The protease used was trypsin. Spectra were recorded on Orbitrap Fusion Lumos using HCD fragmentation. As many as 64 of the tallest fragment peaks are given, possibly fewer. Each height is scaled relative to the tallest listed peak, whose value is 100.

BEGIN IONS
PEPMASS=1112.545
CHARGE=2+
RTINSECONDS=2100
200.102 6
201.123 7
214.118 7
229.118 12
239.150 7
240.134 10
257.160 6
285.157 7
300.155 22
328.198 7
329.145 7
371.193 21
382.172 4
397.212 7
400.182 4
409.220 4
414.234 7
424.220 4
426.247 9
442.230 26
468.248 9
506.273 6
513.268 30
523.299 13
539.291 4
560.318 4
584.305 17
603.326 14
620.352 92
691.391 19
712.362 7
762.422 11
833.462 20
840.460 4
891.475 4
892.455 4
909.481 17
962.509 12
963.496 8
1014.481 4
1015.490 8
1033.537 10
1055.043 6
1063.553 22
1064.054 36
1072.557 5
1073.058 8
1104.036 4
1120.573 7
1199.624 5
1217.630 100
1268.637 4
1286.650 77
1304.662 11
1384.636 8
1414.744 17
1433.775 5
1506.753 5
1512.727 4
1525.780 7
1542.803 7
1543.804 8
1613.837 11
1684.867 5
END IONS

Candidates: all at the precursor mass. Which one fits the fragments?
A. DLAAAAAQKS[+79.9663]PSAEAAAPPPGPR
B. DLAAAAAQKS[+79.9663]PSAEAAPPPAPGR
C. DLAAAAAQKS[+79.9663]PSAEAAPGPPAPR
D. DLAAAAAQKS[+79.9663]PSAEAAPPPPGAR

Option A: DLAAAAAQKS[+79.9663]PSAEAAAPPPGPR. Looking at matched b and y ions, we get 20 for A, 18 for B, 18 for C and 18 for D.

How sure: near certain, 99%
Fragment ions: int AQ = 200.102; a2 = 201.123; int AAA = 214.118; b2 = 229.118; int AAP = 240.134; int QK = 257.160; int AAAA = 285.157; b3 = 300.155; int AQK = 328.198; b4 = 371.193; y4-NH3 = 409.220; a5 = 414.234; b5-H2O = 424.220; y4 = 426.247; b5 = 442.230; y5-NH3 = 506.273; b6 = 513.268; y5 = 523.299; b7 = 584.305; y6-NH3 = 603.326; y6 = 620.352; y7 = 691.391; b8 = 712.362; y8 = 762.422; y9 = 833.462; b9 = 840.460; b10-H3PO4 = 909.481; y10 = 962.509; y11 = 1033.537; p-H3PO4^2+ = 1063.553; p-H3PO4^2+ M+1 = 1064.054; p-NH3^2+ = 1104.036; y12 = 1120.573; y13-H2O = 1199.624; y13 = 1217.630; y14-H3PO4 = 1286.650; y14 = 1384.636; y15-H3PO4 = 1414.744; b17-H3PO4 = 1506.753; y15 = 1512.727; y16-H3PO4 = 1542.803; y16-H3PO4 M+1 = 1543.804; y17-H3PO4 = 1613.837; y18-H3PO4 = 1684.867